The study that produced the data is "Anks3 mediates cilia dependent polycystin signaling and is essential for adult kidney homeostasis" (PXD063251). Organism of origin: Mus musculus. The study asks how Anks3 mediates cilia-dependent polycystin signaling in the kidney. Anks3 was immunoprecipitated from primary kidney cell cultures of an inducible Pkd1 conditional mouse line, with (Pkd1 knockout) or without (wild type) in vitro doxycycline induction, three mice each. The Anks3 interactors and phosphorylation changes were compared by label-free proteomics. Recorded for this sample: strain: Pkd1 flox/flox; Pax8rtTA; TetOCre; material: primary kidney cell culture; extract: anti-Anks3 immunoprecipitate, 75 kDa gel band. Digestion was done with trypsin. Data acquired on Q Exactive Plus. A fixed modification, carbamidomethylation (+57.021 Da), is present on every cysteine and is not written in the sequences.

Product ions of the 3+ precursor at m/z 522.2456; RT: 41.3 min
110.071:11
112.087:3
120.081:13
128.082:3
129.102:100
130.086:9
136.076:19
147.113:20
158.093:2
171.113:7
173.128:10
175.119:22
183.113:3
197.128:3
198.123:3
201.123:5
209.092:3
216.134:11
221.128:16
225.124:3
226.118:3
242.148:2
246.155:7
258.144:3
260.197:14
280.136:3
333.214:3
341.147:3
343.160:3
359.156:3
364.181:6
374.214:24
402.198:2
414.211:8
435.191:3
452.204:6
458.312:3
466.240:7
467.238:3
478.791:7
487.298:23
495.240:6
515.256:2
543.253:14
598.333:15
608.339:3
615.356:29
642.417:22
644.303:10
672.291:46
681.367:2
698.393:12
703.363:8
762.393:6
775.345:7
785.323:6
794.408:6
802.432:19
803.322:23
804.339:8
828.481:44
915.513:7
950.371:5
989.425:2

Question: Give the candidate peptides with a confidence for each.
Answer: {"RQEEEMM[Oxidation]QLQAR": "99%"}

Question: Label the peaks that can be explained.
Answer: [(112.09, "imm. R-NH3"), (158.09, "y1-NH3"), (175.12, "y1"), (246.16, "y2"), (374.21, "y3"), (414.21, "b3"), (487.30, "y4"), (515.26, "a4"), (543.25, "b4"), (598.33, "y5-NH3"), (615.36, "y5"), (644.30, "a5"), (672.29, "b5"), (698.39, "y6-CH4SO"), (762.39, "y6"), (785.32, "b6-H2O"), (950.37, "b7")]
Further peaks fit a co-eluting peptide: SKGEPVISVK/2 at m/z 522.31, with y1 147.11, b2 216.13, y3 333.21, b4 402.20, y6 642.42, y8 828.48